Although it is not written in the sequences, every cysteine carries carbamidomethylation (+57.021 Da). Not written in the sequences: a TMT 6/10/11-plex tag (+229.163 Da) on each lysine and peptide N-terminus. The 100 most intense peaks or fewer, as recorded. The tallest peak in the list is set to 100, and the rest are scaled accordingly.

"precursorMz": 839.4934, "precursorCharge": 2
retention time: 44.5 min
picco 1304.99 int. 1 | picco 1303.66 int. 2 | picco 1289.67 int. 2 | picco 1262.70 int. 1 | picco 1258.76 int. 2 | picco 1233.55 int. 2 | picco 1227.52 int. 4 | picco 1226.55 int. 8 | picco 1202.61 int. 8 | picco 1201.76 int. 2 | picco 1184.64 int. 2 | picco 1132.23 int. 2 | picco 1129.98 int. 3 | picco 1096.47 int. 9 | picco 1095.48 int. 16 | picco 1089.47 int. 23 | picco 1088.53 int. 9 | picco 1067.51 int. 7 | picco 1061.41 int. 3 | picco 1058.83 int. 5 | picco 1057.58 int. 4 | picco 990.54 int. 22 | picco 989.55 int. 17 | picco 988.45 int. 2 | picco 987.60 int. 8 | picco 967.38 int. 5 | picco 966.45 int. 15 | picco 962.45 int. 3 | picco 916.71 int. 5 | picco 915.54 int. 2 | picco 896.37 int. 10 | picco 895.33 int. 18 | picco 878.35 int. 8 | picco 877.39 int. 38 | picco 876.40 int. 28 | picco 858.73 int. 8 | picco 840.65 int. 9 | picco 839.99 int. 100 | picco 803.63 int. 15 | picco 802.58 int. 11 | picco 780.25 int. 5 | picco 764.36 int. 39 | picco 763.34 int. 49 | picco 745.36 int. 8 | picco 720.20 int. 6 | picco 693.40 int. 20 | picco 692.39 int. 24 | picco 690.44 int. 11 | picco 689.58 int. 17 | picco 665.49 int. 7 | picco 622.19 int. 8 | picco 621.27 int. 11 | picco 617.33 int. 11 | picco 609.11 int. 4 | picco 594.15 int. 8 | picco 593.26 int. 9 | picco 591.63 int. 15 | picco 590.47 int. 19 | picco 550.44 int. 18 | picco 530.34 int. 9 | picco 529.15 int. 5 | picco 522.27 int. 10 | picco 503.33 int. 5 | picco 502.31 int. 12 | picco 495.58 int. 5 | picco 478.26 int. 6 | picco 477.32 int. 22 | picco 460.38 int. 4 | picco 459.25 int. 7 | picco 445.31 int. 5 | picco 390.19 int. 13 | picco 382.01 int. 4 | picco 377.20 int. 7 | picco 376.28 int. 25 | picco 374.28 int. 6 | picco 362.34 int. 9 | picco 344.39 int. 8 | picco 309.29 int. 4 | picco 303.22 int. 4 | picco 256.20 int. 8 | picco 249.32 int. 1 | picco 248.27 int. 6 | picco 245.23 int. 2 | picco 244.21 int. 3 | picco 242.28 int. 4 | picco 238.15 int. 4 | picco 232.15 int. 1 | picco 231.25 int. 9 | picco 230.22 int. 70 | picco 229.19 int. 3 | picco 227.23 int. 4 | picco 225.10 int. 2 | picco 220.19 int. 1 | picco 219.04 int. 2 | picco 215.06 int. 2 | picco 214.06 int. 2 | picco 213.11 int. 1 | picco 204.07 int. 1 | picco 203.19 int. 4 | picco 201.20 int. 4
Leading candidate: CCAAAIIVLTK
Chance of being right: 0.99
Formula: C68[13C]8H134N16[15N]2O19S2
Calculated mass: 1676.9723 Da
Bonds covered: 9 of 10
Order taken from the database: C2-A3
Peak annotations:
  376.28 y1
  477.32 y2
  590.47 y3
  689.58 y4
  802.58 y5
  390.19 b1
  621.27 b3
  692.39 b4
  763.34 b5
  876.40 b6
  989.55 b7
  1088.53 b8
  1201.76 b9
  459.25 y2-H2O
  745.36 b5-H2O
  362.34 a1
  522.27 a2
  593.26 a3
  377.20 y1 iso1
  478.26 y2 iso1

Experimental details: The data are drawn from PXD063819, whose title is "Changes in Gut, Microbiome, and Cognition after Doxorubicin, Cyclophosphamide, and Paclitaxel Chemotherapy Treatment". Sample from Mus musculus. The protein sample was treated with trypsin for digestion. Acquisition instrument: Orbitrap Eclipse. Expect fragment mass errors of up to 0.5 m/z.